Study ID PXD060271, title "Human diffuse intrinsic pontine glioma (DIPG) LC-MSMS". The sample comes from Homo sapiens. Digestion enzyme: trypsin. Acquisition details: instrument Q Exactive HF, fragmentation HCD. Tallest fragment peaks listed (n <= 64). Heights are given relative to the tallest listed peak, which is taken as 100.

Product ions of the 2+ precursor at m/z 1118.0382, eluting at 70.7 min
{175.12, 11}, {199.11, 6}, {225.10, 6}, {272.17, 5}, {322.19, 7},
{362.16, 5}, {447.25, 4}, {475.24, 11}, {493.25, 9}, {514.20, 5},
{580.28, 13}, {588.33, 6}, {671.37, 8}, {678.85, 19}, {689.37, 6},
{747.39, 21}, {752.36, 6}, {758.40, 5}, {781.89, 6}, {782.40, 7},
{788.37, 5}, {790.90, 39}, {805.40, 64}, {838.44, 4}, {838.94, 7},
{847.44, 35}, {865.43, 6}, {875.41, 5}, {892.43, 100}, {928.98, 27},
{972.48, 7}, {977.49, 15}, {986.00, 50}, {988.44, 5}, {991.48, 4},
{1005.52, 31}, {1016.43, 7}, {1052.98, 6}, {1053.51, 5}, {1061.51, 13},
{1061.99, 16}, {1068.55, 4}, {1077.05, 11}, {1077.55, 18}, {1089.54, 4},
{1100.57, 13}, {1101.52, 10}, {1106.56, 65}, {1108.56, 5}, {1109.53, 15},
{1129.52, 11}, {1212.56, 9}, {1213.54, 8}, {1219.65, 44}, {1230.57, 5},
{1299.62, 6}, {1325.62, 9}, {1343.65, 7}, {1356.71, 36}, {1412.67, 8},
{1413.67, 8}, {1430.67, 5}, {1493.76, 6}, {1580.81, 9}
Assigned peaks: y_1 (175.12); int. SH (225.10); y_2 (322.19); int. SHH (362.16); y_4-H2O (475.24); y_4 (493.25); y_5 (580.28); y_12^2 (678.85); y_13^2 (747.39); y_14-H2O^2 (781.89); y_14-NH3^2 (782.40); y_7-NH3 (788.37); y_14^2 (790.90); y_7 (805.40); y_15-H2O^2 (838.44); y_15-NH3^2 (838.94); y_15^2 (847.44); y_8-NH3 (875.41); y_8 (892.43); y_16^2 (928.98); y_17-NH3^2 (977.49); y_17^2 (986.00); y_9 (1005.52); b_8 (1016.43); y_18-NH3^2 (1052.98); y_18^2 (1061.51); y_10-NH3 (1089.54); a_9 (1101.52); y_10 (1106.56); prec-NH3^2 (1109.53); b_9 (1129.52); b_10-H2O (1212.56); b_10-NH3 (1213.54); y_11 (1219.65); b_10 (1230.57); b_11-H2O (1325.62); b_11 (1343.65); y_12 (1356.71); b_12-H2O (1412.67); b_12-H2O M+1 (1413.67); b_12 (1430.67); y_13 (1493.76); y_14 (1580.81)
Possible identities:
  LC[Trioxidation]NYLSHHLTISPQSGNFR: strong
Elemental formula: C96H147N29O31S
Monoisotopic mass: 2234.0539 Da
Precursor mass error: +3.6 ppm
Explained intensity: 84%
Bonds covered: 16 of 18
Organism: Homo sapiens